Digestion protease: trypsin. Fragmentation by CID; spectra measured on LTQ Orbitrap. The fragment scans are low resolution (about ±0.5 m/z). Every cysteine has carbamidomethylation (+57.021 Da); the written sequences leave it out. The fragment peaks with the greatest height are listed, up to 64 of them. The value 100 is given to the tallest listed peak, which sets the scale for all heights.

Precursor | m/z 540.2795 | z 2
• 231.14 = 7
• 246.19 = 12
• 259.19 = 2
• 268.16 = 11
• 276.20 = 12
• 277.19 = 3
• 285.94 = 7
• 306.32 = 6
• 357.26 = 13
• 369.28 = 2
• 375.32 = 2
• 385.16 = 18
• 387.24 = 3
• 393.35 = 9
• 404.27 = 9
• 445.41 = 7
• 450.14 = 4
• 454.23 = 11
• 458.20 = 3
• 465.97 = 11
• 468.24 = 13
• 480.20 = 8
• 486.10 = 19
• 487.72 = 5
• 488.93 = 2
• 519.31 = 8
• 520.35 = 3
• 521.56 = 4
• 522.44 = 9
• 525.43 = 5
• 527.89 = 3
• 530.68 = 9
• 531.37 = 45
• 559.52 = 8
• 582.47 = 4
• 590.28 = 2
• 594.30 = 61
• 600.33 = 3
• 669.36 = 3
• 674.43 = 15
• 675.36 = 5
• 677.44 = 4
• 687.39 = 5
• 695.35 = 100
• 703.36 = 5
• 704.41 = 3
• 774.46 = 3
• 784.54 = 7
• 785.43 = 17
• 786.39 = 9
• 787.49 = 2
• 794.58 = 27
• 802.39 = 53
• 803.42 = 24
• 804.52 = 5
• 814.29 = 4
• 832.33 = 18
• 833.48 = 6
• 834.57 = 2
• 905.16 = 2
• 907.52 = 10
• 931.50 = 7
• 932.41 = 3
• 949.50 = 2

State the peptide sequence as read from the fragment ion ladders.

Taking the precursor at m/z 540.2795 with its charge of 2+, we get a neutral mass of 1078.544 Da.

y ladder (C-terminus first), start = water + proton (19.018):
y2 306.32: +287.30 = a gap (could be M + R, or T + W, in either order)
y3 393.35: +87.03 = S
y4 480.20: +86.85 = S
y? 594.30: +114.10 = possibly N, or G + G
y? 695.35: +101.05 = T
y? 794.58: +99.23 = V
y? 907.52: +112.94 = L/I
Step from the last y ion to MH+: 172.03 = a gap (could be A + T, or D + G, in either order)

b-ion ladder, read starting at the N-terminus, from a single proton (1.007):
b? 385.16: +384.15 = a gap, left open
b? 486.10: +100.94 = T
b? 600.33: +114.23 = possibly N, or G + G
b? 687.39: +87.06 = S
b? 774.46: +87.07 = S
Mass difference, last b ion to MH+ minus H2O: 287.08 = a gap (could be M + R, or T + W, in either order)

These steps get as far as [172.03 Da]LVT[114.23 Da]SS[287.30 Da], leaving the gaps open. Leu and Ile weigh the same, so both are written L.

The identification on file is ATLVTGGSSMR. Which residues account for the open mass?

172.03 Da is AT, whose residues add up to 172.085.
114.23 Da is GG, whose residues add up to 114.043.
287.30 Da is MR, whose residues add up to 287.142.
Total: 1078.544 Da calculated, 1078.544 Da from the precursor.

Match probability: 0.99
Peaks accounted for:
268.16 → b3-H2O
306.32 → y2
357.26 → a4
385.16 → b4
393.35 → y3
454.23 → y9++
468.24 → b5-H2O
480.20 → y4
486.10 → b5
519.31 → y5-H2O
525.43 → b6-H2O
531.37 → prec-H2O++
582.47 → b7-H2O
594.30 → y6
600.33 → b7
669.36 → b8-H2O
677.44 → y7-H2O
687.39 → b8
695.35 → y7
774.46 → b9
794.58 → y8
907.52 → y9